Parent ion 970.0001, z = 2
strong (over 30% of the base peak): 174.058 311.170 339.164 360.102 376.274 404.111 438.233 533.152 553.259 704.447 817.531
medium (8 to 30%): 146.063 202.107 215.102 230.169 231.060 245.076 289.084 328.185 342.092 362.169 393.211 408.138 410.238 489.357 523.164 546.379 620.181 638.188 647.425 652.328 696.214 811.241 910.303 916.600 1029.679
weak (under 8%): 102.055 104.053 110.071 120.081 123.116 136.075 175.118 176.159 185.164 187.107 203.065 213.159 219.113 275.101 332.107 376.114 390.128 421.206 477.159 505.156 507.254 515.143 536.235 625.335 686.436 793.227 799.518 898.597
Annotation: imm(E) at 102.055, imm(M) at 104.053, imm(Y) at 136.075, a1 at 146.063, b1 at 174.058, int(VI-CO) at 185.164, int(DV-CO) at 187.107, int(DD-CO) at 203.065, int(VI) at 213.159, int(DV) at 215.102, whole tag at 230.169, int(DD) at 231.060, int(DE) at 245.076, b2 at 289.084, int(DVI) at 328.185, int(DDE-H2O) at 342.092, int(DDE) at 360.102, a3 at 376.114, y1 at 376.274, int(DEY-H2O) at 390.128, b3 at 404.111, int(DEY) at 408.138, y2 at 489.357, a4 at 505.156, b4-H2O at 515.143, int(DDEY) at 523.164, b4 at 533.152, y3 at 546.379, y4 at 647.425, y5-H2O at 686.436, b5 at 696.214, y5 at 704.447, b6-H2O at 793.227, y6-H2O at 799.518, b6 at 811.241, y6 at 817.531, b7 at 910.303, y7 at 916.600, y8 at 1029.679
Match: [Acetyl]-MDDEYDVIVLGTGLK[TMT6plex]
Confidence in the match: 0.99
Alternatives: none found
Modifications: acetylation on the N-terminus and a TMT 6/10/11-plex tag on K15; Chemical formula: C83[13C]4H140N17[15N]O29S; Error: -0.1 ppm; Source protein: Rab GDP dissociation inhibitor (NEMVEDRAFT_v1g163393, A7RW44); Location: 1-15; Organism: Nematostella vectensis; Precursor neutral mass: 1937.986 Da

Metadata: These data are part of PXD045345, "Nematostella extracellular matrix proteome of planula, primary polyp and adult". Source species: Nematostella vectensis. Experimental condition: material: decellularized mesoglea (extracellular matrix). The digesting enzyme was trypsin. Acquisition instrument: Q Exactive.